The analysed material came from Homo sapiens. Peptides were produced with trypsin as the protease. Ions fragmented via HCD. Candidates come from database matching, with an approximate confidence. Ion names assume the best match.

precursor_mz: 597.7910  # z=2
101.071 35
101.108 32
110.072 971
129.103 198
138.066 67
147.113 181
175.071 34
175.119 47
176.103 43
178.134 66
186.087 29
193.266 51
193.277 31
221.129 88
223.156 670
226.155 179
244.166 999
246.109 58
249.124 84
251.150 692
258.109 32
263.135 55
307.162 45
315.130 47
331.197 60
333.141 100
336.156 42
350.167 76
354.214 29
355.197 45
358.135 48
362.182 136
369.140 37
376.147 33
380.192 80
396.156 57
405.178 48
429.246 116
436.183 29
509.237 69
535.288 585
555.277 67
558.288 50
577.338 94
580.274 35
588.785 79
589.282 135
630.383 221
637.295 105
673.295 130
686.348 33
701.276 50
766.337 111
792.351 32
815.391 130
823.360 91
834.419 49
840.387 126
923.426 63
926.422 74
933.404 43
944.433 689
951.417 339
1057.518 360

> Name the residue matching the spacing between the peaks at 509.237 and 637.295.
The residue matching the gap of 128.058 is glutamine (Q), residue mass 128.059.

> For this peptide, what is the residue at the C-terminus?
Lysine (K)

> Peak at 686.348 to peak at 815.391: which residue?
The match is glutamine (Q) with deamidation: gap 129.043, residue mass 129.043.

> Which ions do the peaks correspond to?
- 147.113: y1
- 244.166: y2
- 429.246: y4
- 558.288: y5
- 686.348: y6
- 815.391: y7
- 944.433: y8
- 1057.518: y9
- 251.150: b2
- 380.192: b3
- 509.237: b4
- 637.295: b5
- 766.337: b6
- 823.360: b7
- 951.417: b8
- 129.103: y1-H2O
- 226.155: y2-H2O
- 354.214: y3-H2O
- 355.197: y3-NH3
- 926.422: y8-H2O
- 362.182: b3-H2O
- 933.404: b8-H2O
- 223.156: a2
- 923.426: a8
- 588.785: parent-H2O^2
- 589.282: parent-NH3^2
- 186.087: int(GQ)
- 258.109: int(Q(deam)Q)
- 315.130: int(QEG)
- 101.071: imm(Q)
- 101.108: imm(K)
- 110.072: imm(H)

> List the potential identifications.
1. HLEQ(deam)QEGQPK, almost certain